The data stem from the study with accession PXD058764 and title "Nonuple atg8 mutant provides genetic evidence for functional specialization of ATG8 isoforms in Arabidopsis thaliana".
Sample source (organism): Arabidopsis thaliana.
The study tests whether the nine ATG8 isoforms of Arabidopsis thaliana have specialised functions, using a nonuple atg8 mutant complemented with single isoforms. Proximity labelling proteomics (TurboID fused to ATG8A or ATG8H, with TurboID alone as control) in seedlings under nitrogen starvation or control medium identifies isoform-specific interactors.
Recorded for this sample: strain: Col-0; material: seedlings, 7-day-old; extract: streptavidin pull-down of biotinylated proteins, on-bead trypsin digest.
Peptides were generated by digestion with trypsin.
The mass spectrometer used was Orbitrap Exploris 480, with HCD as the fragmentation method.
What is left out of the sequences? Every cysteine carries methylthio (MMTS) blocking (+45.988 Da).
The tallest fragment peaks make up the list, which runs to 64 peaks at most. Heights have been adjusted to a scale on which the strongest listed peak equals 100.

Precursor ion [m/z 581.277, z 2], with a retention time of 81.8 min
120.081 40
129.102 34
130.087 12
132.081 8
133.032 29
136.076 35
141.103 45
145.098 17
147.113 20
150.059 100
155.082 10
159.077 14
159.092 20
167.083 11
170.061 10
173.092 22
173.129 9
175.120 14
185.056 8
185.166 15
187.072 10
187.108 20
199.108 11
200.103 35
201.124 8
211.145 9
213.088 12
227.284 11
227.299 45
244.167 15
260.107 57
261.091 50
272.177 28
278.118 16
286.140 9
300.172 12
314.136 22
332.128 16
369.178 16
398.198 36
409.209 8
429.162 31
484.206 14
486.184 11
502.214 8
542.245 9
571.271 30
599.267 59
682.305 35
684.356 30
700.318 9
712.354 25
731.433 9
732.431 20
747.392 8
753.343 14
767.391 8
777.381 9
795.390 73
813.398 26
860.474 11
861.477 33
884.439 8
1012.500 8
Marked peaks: y(1) at 150.059 | y(2) at 278.118 | b(2) at 211.145 | b(5) at 542.245 | b(6) at 599.267 | b(7) at 712.354 | b(8) at 813.398 | b(9) at 884.439 | b(10) at 1012.500 | y(2)-H2O at 260.107 | y(2)-NH3 at 261.091 | y(3)-NH3 at 332.128 | b(4)-H2O at 409.209 | b(8)-H2O at 795.390 | a(6) at 571.271 | a(7) at 684.356 | internal DGL at 286.140 | internal PTD at 314.136 | internal PTDD at 429.162 | internal PTDDG at 486.184
Peptide candidates:
1. LPTDDGLTAQM - confident
Theoretical neutral mass: 1160.5383 Da
Cleavages seen: 7 of 10
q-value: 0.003
Stretches of unproven order: L1-P2, T3-D5